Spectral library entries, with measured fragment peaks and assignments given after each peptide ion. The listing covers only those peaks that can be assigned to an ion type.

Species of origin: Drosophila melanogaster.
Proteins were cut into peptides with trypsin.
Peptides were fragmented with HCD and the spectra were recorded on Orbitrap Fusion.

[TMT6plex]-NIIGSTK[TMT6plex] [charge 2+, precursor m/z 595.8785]
230.17: 100% [cleaved tag]
316.22: 18% [a1]
344.21: 100% [b1]
376.28: 33% [y1]
429.30: 44% [a2]
457.30: 76% [b2]
477.32: 17% [y2]
542.39: 7% [a3]
564.36: 18% [y3]
570.38: 41% [b3]
586.88: 5% [p-H2O^2]
587.37: 18% [p-NH3^2]
603.37: 3% [y4-H2O]
621.38: 77% [y4]
627.40: 15% [b4]
686.44: 3% [a5]
696.43: 2% [b5-H2O]
714.44: 11% [b5]
734.46: 52% [y5]
787.49: 2% [a6]
797.47: 2% [b6-H2O]
815.48: 5% [b6]
847.55: 17% [y6]
Certainty: 99%